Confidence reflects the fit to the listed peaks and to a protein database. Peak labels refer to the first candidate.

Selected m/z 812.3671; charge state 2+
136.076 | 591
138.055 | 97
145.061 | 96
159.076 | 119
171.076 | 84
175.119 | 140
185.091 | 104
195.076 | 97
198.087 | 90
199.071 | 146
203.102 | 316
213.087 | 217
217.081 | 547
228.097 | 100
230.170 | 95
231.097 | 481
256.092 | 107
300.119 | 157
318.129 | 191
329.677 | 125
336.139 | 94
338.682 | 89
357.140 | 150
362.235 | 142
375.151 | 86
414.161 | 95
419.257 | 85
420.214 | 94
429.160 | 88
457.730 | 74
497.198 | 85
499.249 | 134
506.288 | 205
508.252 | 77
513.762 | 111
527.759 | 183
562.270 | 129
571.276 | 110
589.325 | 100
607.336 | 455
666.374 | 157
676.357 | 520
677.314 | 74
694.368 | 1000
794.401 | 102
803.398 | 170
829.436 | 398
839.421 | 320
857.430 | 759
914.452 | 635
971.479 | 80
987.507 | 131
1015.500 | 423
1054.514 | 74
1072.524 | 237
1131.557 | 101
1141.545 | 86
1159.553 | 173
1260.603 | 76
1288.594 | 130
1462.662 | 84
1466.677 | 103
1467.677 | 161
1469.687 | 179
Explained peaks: 336.139 y3 +TES, 362.235 b1 +(tmtpro)-G, 419.257 b2 +G, 506.288 b3 +S, 607.336 b4 +T, 694.368 b5 +S, 857.430 b6 +Y, 914.452 b7 +G, 1015.500 b8 +T, 1072.524 b9 +G, 1159.553 b10 +S, 1288.594 b11 +E, 217.081 y2-H2O, 318.129 y3-H2O, 589.325 b4-H2O, 676.357 b5-H2O, 839.421 b6-H2O, 1054.514 b9-H2O, 1141.545 b10-H2O, 666.374 a5, 829.436 a6, 987.507 a8, 1131.557 a10, 1260.603 a11, 145.061 internal-GS, 159.076 internal-GT, 203.102 internal-ET-CO, 213.087 internal-ET-H2O, 231.097 internal-ET, 375.151 internal-TGSE, 136.076 imm Y
Suggested sequence: (tmtpro)-GGSTSYGTGSETES
Estimated confidence: 99%
Cleavages seen: 11 of 13
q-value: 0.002
Measured neutral mass: 1622.720 Da

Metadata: The sample was prepared from Homo sapiens. Digest: trypsin. Instrument = Orbitrap Exploris 480; fragmentation = HCD.